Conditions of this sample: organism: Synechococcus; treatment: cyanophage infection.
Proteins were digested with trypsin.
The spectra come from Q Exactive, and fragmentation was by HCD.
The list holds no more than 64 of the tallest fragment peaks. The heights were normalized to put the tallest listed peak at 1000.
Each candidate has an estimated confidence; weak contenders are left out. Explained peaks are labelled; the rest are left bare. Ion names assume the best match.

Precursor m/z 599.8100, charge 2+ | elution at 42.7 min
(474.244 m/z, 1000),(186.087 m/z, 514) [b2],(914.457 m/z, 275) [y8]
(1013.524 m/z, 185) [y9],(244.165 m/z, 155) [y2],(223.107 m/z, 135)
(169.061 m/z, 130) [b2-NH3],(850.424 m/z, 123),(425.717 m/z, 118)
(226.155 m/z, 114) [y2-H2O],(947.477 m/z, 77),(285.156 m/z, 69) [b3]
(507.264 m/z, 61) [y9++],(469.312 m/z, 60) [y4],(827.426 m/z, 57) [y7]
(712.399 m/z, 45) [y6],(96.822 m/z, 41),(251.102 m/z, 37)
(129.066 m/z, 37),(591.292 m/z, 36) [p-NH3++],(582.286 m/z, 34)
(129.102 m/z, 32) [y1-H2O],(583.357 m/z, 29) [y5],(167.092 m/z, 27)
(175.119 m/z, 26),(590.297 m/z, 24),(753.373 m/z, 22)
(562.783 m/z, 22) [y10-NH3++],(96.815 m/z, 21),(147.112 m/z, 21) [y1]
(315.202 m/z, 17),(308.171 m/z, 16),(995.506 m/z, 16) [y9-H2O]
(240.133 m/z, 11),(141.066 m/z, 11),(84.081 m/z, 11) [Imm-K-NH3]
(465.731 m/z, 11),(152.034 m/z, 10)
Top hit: GQVSDENPKPK [0.90]
Mods: none
Molecular formula: C50H83N15O19
Theoretical neutral mass: 1197.5990 Da
Matched intensity: 50%
Precursor neutral mass: 1197.605 Da
Residues the ladder does not order: G1-Q2, P8-K9